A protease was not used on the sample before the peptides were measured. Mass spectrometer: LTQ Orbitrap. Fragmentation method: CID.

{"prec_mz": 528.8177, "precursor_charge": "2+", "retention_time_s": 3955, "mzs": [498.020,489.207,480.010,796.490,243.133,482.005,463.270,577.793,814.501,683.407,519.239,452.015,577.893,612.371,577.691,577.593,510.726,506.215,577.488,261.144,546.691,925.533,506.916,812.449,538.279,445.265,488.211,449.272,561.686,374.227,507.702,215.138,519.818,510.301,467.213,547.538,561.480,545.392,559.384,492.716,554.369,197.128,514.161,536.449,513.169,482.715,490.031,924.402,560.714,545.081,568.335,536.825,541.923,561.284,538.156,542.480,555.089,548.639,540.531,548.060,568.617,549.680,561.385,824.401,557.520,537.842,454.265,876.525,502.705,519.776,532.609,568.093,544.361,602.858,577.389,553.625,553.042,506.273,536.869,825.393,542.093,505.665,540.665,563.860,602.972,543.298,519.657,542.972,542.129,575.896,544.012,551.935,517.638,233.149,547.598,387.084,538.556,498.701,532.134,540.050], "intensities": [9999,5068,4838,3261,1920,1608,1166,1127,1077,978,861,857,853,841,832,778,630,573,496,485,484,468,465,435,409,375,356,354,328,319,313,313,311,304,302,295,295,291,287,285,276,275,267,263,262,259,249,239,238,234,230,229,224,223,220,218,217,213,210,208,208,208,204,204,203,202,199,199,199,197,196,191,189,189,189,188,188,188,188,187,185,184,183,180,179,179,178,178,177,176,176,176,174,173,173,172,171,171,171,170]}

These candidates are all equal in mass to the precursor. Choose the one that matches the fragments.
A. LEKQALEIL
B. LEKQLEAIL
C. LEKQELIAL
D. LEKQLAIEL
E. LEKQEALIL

LEKQLAIEL, labeled D. b and y ions with a match: 7 for A, 7 for B, 4 for C, 10 for D and 5 for E.

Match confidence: 95%
Matched peaks: 261.144 [y(2)], 374.227 [y(3)], 445.265 [y(4)], 814.501 [y(7)], 243.133 [b(2)], 612.371 [b(5)], 683.407 [b(6)], 796.490 [b(7)], 925.533 [b(8)], 463.270 [b(8) 2+], 454.265 [b(8)-H2O 2+], 215.138 [a(2)]